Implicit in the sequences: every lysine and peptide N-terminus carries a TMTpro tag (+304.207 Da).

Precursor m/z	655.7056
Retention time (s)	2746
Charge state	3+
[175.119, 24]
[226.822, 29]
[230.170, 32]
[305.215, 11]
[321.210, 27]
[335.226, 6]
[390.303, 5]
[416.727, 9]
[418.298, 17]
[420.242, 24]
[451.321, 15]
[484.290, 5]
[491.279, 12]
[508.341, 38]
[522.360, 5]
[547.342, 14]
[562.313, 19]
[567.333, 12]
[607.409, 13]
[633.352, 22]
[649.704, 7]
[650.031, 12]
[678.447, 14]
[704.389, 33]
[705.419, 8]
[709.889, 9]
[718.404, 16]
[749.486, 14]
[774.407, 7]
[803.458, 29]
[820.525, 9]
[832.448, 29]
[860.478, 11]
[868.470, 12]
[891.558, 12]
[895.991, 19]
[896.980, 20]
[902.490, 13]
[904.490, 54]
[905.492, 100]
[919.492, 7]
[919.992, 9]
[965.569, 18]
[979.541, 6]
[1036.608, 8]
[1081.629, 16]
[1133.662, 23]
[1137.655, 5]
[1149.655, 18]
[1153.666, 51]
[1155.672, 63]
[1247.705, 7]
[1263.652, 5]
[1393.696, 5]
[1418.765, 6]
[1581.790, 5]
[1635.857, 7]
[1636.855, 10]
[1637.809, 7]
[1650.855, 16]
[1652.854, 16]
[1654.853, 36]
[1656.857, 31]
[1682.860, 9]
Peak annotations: 175.119 y1, 965.569 y6, 1036.608 y7, 1133.662 y8, 567.333 y8^2, 1247.705 y9, 1418.765 y11, 709.889 y11^2, 774.407 y12^2, 418.298 b1, 547.342 b2, 718.404 b4, 832.448 b5, 895.991 b12^2, 705.419 y3-NH3, 390.303 a1, 649.704 parent-H2O^3, 650.031 parent-NH3^3, 305.215 tag ion
First choice: LEGNNPAGSVKDR
Reliability: almost certain, 99%
Formula: C71[13C]14H143N21[15N]4O27 | Monoisotopic mass: 1964.0936 Da | Mass error: +0.7 ppm | Explained intensity: 22% | Backbone bonds with an ion: 7 of 12 | Neutral mass: 1964.095 Da | Residues the ladder does not order: G3-N4, G8-D12
Probably co-isolated: DAAAAVGK, 2+, precursor 655.90. Ions: 451.321 y1, 491.279 b2, 508.341 y2, 562.313 b3, 607.409 y3, 633.352 b4, 678.447 y4, 704.389 b5, 749.486 y5, 803.458 b6, 820.525 y6, 860.478 b7, 891.558 y7

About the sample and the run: The proteins were cleaved with trypsin. Acquisition was done on Orbitrap Fusion Lumos.